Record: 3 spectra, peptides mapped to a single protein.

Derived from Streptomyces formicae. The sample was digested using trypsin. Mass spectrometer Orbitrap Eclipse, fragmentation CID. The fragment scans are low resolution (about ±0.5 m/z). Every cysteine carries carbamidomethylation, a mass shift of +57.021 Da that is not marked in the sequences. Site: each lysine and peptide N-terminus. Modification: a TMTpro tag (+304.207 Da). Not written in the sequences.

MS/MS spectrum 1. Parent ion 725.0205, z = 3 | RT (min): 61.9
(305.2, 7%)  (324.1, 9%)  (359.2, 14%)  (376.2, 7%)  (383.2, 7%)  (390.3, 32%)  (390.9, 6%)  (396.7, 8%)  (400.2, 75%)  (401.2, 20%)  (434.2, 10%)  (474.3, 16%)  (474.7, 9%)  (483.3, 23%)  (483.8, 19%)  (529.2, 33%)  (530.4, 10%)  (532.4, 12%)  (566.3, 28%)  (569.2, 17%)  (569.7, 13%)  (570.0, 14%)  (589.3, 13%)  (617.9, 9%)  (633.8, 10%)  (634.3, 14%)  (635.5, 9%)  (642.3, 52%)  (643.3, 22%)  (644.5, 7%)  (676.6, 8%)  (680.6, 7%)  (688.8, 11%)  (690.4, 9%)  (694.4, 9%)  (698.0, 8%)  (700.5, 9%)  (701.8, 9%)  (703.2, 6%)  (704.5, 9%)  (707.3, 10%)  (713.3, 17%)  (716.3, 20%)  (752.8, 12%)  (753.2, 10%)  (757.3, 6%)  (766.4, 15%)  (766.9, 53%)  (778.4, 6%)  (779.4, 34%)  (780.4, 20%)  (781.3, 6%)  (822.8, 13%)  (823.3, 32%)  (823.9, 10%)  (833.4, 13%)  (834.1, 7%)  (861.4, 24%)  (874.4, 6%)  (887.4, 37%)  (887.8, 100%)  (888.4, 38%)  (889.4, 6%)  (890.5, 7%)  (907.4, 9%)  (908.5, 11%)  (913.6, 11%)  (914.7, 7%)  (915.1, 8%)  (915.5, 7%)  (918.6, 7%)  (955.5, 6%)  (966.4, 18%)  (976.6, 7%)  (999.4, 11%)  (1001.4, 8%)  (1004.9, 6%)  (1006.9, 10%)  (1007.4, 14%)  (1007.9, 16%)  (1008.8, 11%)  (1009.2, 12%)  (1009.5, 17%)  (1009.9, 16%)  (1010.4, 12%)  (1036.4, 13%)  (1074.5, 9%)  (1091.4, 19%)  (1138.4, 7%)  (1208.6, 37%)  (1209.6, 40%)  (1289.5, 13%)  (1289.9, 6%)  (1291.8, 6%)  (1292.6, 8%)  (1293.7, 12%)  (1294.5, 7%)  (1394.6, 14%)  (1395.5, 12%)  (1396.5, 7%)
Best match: ESLSGEEGDWHLEPAGR
Probability correct: 0.99
Peaks accounted for: 887.8 -> b13²⁺, 400.2 -> y4, 642.3 -> y6, 1208.6 -> b9, 779.4 -> y7, 529.2 -> y5, 823.3 -> b12²⁺, 390.3 -> y7²⁺, 483.3 -> y8²⁺, 643.3 -> y6 isotope, 401.2 -> y4 isotope, 780.4 -> y7 isotope, 569.2 -> y10²⁺, 766.4 -> b11²⁺, 634.3 -> b3, 1394.6 -> b10, 1036.4 -> b7, 688.8 -> b10-H2O²⁺, 633.8 -> y11²⁺, 434.2 -> b1, 530.4 -> y5 isotope, 907.4 -> b6, 698.0 -> b10²⁺, 383.2 -> y4-NH3, 778.4 -> b5, 757.3 -> b11-H2O²⁺

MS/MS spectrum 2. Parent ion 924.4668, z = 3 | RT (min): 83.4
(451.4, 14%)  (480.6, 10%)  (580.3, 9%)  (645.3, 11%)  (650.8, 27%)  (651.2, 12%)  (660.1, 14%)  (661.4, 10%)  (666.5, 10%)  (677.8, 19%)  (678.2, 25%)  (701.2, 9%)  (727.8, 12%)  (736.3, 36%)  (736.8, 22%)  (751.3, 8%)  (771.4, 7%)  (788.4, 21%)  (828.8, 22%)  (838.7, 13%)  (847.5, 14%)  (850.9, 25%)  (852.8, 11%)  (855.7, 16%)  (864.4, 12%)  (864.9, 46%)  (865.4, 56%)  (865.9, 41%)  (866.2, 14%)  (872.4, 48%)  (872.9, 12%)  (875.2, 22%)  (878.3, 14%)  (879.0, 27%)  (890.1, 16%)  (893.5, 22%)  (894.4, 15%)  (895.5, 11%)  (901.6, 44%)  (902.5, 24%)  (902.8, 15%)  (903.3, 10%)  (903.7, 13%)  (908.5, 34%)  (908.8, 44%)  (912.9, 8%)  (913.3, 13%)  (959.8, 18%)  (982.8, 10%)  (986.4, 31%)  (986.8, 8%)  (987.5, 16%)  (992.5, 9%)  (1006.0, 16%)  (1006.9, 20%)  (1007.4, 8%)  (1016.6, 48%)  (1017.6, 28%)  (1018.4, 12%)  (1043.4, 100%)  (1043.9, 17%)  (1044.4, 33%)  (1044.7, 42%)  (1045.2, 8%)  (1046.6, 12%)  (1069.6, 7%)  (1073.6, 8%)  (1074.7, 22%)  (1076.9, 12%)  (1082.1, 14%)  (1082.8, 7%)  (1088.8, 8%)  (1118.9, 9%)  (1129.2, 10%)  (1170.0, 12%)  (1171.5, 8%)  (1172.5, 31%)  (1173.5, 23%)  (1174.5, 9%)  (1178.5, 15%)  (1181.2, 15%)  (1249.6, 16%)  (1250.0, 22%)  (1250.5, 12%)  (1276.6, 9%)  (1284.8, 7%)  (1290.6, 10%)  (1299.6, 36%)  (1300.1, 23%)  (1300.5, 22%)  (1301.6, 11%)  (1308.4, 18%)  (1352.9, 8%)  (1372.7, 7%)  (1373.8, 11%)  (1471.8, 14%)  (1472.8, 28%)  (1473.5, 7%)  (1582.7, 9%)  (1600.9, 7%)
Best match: LLEGALDGPSDVQEGPDEEELVR
Probability correct: 0.99
Peaks accounted for: 1043.4 -> y9, 865.4 -> b14²⁺, 872.4 -> y7-NH3, 1016.6 -> b7, 901.6 -> b6, 736.3 -> b12²⁺, 986.4 -> y8, 1172.5 -> y10, 1017.6 -> b7 isotope, 650.8 -> y11²⁺, 902.5 -> b6 isotope, 1173.5 -> y10 isotope, 893.5 -> b15²⁺, 1250.0 -> b21²⁺, 788.4 -> b5, 878.3 -> y16²⁺, 1471.8 -> b12, 645.3 -> y5, 992.5 -> y18²⁺, 1073.6 -> b8, 771.4 -> b5-NH3, 1372.7 -> b11

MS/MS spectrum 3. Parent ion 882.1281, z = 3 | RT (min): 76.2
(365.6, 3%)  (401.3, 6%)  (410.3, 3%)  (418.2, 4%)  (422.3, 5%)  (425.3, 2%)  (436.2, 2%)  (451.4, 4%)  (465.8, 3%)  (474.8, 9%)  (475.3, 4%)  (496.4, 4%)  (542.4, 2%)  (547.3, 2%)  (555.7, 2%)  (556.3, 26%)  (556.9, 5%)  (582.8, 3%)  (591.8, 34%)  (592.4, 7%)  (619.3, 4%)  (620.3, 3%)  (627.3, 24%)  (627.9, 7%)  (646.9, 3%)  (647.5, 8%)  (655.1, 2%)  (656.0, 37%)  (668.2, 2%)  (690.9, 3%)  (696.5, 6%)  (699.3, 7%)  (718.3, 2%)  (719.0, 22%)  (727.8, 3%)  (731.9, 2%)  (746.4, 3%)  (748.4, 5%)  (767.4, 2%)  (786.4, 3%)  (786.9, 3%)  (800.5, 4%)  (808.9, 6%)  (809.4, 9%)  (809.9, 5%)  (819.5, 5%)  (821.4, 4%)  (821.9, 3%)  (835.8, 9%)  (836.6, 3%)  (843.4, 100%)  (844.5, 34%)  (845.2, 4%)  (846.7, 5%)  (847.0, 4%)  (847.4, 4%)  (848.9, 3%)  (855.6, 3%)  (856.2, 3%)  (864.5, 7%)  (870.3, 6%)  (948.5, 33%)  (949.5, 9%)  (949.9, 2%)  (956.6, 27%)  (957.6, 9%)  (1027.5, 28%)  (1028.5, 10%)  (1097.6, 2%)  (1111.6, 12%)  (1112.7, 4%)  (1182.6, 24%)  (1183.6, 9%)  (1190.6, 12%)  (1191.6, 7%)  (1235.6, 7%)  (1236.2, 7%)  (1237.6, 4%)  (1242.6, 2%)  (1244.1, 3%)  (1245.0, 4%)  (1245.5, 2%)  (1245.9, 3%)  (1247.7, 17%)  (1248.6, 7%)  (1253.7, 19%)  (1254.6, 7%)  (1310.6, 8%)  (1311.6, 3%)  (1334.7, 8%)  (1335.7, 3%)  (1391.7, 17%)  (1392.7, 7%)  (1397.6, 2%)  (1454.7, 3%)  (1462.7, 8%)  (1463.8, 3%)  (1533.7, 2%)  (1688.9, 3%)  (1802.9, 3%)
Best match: LTQTAEYAAGSGYALPSYALHR
Probability correct: 0.99
Peaks accounted for: 843.4 -> y7, 656.0 -> b10²⁺, 844.5 -> y7 isotope, 591.8 -> b8²⁺, 948.5 -> b6, 1027.5 -> y9, 956.6 -> y8, 556.3 -> b7²⁺, 1182.6 -> b8, 627.3 -> b9²⁺ or y18-H2O³⁺, 719.0 -> b12-H2O²⁺, 1253.7 -> b9, 1391.7 -> y13, 1247.7 -> y11, 1190.6 -> y10, 1111.6 -> b7, 1028.5 -> y9 isotope, 809.4 -> b13²⁺, 474.8 -> b6²⁺, 957.6 -> y8 isotope, 1183.6 -> b8 isotope, 949.5 -> b6 isotope, 835.8 -> b14-H2O²⁺, 1462.7 -> y14, 1334.7 -> y12, 647.5 -> b3, 1310.6 -> b10, 1392.7 -> y13 isotope, 699.3 -> b11²⁺, 1248.6 -> y11 isotope, 1191.6 -> y10 isotope, 1254.6 -> b9 isotope, 696.5 -> y13²⁺, 819.5 -> b5, 748.4 -> b4, 619.3 -> a3, 496.4 -> y4, 1112.7 -> b7 isotope, 418.2 -> b1, 1454.7 -> b12, 1463.8 -> y14 isotope, 1688.9 -> b14, 746.4 -> y6, 1335.7 -> y12 isotope, 1311.6 -> b10 isotope, 1533.7 -> y15, 1397.6 -> b11, 731.9 -> y14²⁺, 767.4 -> y15²⁺, 425.3 -> y3

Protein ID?
Cysteine dioxygenase (KY5_6357c, A0A291QIV5).

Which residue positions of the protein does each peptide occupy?
LLEGALDGPSDVQEGPDEEELVR (12-34), ESLSGEEGDWHLEPAGR (143-159), LTQTAEYAAGSGYALPSYALHR (164-185).

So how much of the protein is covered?
25% of the protein: 62 of 253 residues.